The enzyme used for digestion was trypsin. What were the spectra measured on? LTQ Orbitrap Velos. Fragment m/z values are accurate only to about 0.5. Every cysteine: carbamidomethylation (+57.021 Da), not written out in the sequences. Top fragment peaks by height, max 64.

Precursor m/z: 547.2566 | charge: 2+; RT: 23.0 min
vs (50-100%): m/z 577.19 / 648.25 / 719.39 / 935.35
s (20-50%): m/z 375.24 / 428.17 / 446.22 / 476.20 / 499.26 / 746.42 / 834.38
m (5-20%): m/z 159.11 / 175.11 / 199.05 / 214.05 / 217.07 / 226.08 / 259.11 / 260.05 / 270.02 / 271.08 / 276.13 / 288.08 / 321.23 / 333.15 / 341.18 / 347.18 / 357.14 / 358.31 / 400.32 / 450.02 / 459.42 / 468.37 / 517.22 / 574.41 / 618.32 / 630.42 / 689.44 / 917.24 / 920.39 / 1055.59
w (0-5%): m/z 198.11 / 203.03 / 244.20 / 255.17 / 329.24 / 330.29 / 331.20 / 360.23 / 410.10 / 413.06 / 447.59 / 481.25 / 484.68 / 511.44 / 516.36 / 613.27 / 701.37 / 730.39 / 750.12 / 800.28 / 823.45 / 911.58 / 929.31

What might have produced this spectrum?
SATDAATEAEK (very strong, 99%)

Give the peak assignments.
159.11 is b2, 259.11 is y2-NH3, 260.05 is b3, 276.13 is y2, 329.24 is y3-H2O, 347.18 is y3, 357.14 is b4-H2O, 360.23 is y7(2+), 375.24 is b4, 428.17 is b5-H2O, 446.22 is b5, 459.42 is y9-H2O(2+), 468.37 is y9(2+), 476.20 is y4, 499.26 is b6-H2O, 517.22 is b6, 577.19 is y5, 618.32 is b7, 648.25 is y6, 701.37 is y7-H2O, 719.39 is y7, 800.28 is b9-H2O, 834.38 is y8, 929.31 is b10-H2O, 935.35 is y9

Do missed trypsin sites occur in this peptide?
Zero.